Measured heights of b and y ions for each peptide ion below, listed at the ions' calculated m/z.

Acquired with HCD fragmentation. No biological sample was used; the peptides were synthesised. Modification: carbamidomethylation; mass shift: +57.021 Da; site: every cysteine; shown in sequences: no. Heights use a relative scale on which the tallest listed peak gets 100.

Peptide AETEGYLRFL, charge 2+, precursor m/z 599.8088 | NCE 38
132.102 [2] y1+, 201.087 [39] b2+, 279.170 [7] y2+, 302.135 [6] b3+, 435.271 [19] y3+,
548.355 [26] y4+, 711.419 [18] y5+, 768.440 [100] y6+, 897.483 [32] y7+, 920.447 [2] b8+,
998.531 [41] y8+, 1127.573 [1] y9+

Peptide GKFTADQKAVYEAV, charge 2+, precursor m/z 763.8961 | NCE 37
118.086 [34] y1+, 186.124 [100] b2+, 189.123 [39] y2+, 318.166 [3] y3+, 333.192 [45] b3+,
434.240 [15] b4+, 474.251 [9] b9++, 505.277 [13] b5+, 523.785 [4] b10++, 605.317 [3] b11++,
620.304 [19] b6+, 705.357 [4] b13++, 748.362 [12] b7+, 779.430 [6] y7+, 876.457 [7] b8+,
947.495 [13] b9+, 1022.515 [3] y9+, 1046.563 [13] b10+, 1093.552 [2] y10+, 1194.600 [2] y11+,
1209.626 [2] b11+

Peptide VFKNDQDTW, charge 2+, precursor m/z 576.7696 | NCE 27
205.097 [100] y1+, 247.144 [25] b2+, 306.145 [43] y2+, 366.687 [3] b6++, 421.172 [2] y3+,
424.201 [12] b7++, 474.725 [13] b8++, 489.282 [7] b4+, 527.235 [2] y8++, 549.230 [4] y4+,
604.309 [12] b5+, 732.367 [13] b6+, 778.300 [3] y6+, 847.394 [35] b7+, 906.395 [81] y7+,
948.442 [48] b8+, 1053.464 [43] y8+

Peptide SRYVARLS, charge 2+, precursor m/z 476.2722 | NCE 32
106.050 [26] y1+, 219.134 [21] y2+, 244.140 [16] b2+, 367.209 [70] b6++, 423.751 [15] b7++,
432.756 [100] y7++, 446.272 [24] y4+, 506.272 [18] b4+, 545.341 [31] y5+, 577.309 [23] b5+,
708.404 [92] y6+

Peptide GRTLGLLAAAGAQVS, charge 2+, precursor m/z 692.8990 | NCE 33
106.050 [16] y1+, 205.118 [39] y2+, 214.130 [3] b2+, 333.177 [14] y3+, 356.229 [11] b7++,
391.748 [75] b8++, 427.266 [100] b9++, 428.262 [7] b4+, 461.235 [2] y5+, 462.785 [50] b10++,
485.283 [7] b5+, 491.296 [84] b11++, 526.814 [17] b12++, 590.844 [4] b13++, 598.367 [29] b6+,
603.310 [2] y7+, 640.378 [19] b14++, 711.451 [48] b7+, 782.488 [72] b8+, 853.525 [83] b9+,
924.562 [73] b10+, 981.584 [57] b11+, 1052.621 [74] b12+, 1180.680 [81] b13+

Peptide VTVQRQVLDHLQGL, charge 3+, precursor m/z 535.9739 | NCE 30
132.102 [13] y1+, 189.123 [20] y2+, 201.123 [58] b2+, 317.182 [10] y3+, 567.325 [10] y5+,
588.828 [33] b10++, 589.836 [8] y10++, 645.370 [25] b11++, 653.865 [29] y11++, 682.352 [11] y6+,
703.399 [100] y12++, 709.399 [17] b12++, 712.410 [8] b6+, 737.910 [16] b13++, 753.923 [94] y13++,
795.436 [12] y7+, 811.478 [6] b7+, 1039.589 [6] b9+

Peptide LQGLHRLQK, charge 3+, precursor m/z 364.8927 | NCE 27
147.113 [14] y1+, 242.150 [12] b2+, 275.171 [3] y2+, 299.171 [4] b3+, 341.211 [32] y5++,
353.211 [30] b6++, 388.255 [4] y3+, 397.753 [8] y6++, 426.264 [100] y7++, 490.293 [26] y8++,
544.357 [12] y4+, 681.415 [18] y5+, 705.415 [9] b6+, 794.500 [3] y6+, 851.521 [3] y7+

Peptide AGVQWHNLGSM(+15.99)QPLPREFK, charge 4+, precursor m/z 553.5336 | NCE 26
129.066 [17] b2+, 147.113 [10] y1+, 228.134 [29] b3+, 294.181 [24] y2+, 356.193 [10] b4+,
443.761 [19] y7++, 542.272 [2] b5+, 557.287 [14] y14+++, 619.314 [71] y15+++, 624.824 [12] y10++,
653.335 [43] y11++, 662.000 [64] y16+++, 663.306 [7] b12++, 676.378 [26] y5+, 695.023 [55] y17+++,
709.877 [10] y12++, 714.030 [100] y18+++, 766.898 [19] y13++, 835.428 [14] y14++, 886.515 [31] y7+,
928.467 [7] y15++

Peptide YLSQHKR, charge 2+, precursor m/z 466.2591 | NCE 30
175.119 [15] y1+, 277.155 [15] b2+, 303.214 [6] y2+, 328.185 [28] y5++, 364.187 [2] b3+,
384.727 [28] y6++, 440.273 [13] y3+, 568.331 [10] y4+, 629.304 [2] b5+, 655.363 [100] y5+,
757.399 [3] b6+, 768.448 [14] y6+

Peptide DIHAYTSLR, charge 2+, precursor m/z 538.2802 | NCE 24
175.119 [2] y1+, 229.118 [1] b2+, 366.177 [27] b3+, 375.235 [2] y3+, 424.225 [100] y7++,
437.214 [12] b4+, 476.283 [6] y4+, 480.767 [22] y8++, 600.278 [4] b5+, 639.346 [24] y5+,
710.383 [40] y6+, 847.442 [9] y7+

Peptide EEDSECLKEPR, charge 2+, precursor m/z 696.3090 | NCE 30
175.119 [5] y1+, 259.092 [6] b2+, 272.172 [100] y2+, 374.119 [2] b3+, 401.214 [25] y3+,
401.716 [6] y6++, 461.151 [2] b4+, 466.237 [4] y7++, 509.753 [29] y8++, 529.309 [20] y4+,
567.266 [26] y9++, 590.194 [2] b5+, 631.788 [12] y10++, 642.393 [13] y5+, 750.225 [4] b6+,
802.424 [29] y6+, 863.309 [4] b7+, 931.467 [11] y7+, 991.404 [4] b8+, 1018.499 [13] y8+,
1120.446 [23] b9+, 1133.526 [20] y9+

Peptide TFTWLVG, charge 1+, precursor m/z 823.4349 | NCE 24
249.123 [5] b2+, 288.192 [5] y3+, 350.171 [21] b3+, 474.271 [13] y4+, 536.250 [36] b4+,
575.319 [9] y5+, 649.334 [100] b5+, 748.403 [79] b6+

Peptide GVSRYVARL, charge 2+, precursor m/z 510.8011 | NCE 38
132.102 [14] y1+, 157.097 [71] b2+, 359.240 [29] y3+, 400.230 [43] b4+, 445.254 [100] b8++,
458.309 [43] y4+, 563.294 [29] b5+, 621.372 [100] y5+, 662.362 [57] b6+, 733.399 [71] b7+

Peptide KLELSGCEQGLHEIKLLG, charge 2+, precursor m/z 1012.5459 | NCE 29
242.186 [13] b2+, 371.229 [14] b3+, 430.302 [30] y4+, 484.313 [15] b4+, 543.386 [8] y5+,
571.345 [9] b5+, 628.366 [3] b6+, 672.429 [5] y6+, 676.835 [26] b12++, 741.356 [70] b13++,
788.397 [5] b7+, 797.898 [52] b14++, 809.488 [9] y7+, 827.435 [3] y15++, 861.946 [74] b15++,
891.956 [8] y16++, 917.440 [10] b8+, 918.488 [92] b16++, 948.498 [7] y17++, 975.030 [100] b17++,
979.594 [3] y9+, 1045.498 [7] b9+, 1102.520 [3] b10+, 1215.604 [13] b11+, 1352.663 [9] b12+,
1481.705 [6] b13+, 1540.779 [3] y14+